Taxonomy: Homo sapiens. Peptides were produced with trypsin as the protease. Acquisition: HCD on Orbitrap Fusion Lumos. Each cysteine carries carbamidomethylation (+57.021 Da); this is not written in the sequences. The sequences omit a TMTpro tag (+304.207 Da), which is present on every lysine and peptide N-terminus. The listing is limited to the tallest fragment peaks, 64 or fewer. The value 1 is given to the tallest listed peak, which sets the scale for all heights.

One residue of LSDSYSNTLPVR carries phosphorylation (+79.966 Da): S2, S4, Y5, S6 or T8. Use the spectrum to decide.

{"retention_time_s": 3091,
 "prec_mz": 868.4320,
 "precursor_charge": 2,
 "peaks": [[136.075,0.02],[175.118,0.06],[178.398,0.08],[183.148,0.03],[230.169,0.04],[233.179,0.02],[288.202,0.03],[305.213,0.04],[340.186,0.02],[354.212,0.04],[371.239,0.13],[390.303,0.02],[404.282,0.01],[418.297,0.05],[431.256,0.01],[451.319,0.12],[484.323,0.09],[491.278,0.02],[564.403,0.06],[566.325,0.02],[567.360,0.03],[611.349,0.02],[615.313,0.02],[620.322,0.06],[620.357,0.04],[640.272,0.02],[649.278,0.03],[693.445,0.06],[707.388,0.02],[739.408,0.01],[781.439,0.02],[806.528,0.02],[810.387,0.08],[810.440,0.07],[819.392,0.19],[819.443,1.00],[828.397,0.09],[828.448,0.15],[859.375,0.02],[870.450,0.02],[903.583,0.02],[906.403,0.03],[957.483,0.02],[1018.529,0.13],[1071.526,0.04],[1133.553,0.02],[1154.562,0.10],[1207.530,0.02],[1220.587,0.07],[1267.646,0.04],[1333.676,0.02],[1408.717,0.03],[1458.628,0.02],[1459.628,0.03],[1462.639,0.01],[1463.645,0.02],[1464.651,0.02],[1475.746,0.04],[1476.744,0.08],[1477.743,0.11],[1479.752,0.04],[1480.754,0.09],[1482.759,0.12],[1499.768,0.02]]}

Looking at b6 at 957.483 and b7 at 1071.526, the match is with T8, not with S6. Take b5 at 870.450, b6 at 957.483 and b7 at 1071.526: this evidence fits T8 and not Y5. A modification at T8 accounts for b4 at 707.388, b5 at 870.450 and b7 at 1071.526, whereas one at S4 does not. Result: site T8, LSDSYSNT(+79.97)LPVR.

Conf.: confident
Interpreted peaks:
m/z 175.118: y1
m/z 371.239: y3
m/z 484.323: y4
m/z 418.297: b1
m/z 620.357: b3
m/z 707.388: b4
m/z 870.450: b5
m/z 957.483: b6
m/z 1071.526: b7
m/z 354.212: y3-NH3
m/z 567.360: y5-H3PO4
m/z 1018.529: y9-H3PO4
m/z 1133.553: y10-H3PO4
m/z 1220.587: y11-H3PO4
m/z 1154.562: b8-H3PO4
m/z 1267.646: b9-H3PO4
m/z 390.303: a1
m/z 819.443: p-H3PO4^2+
m/z 136.075: immonium Y
m/z 305.213: tag ion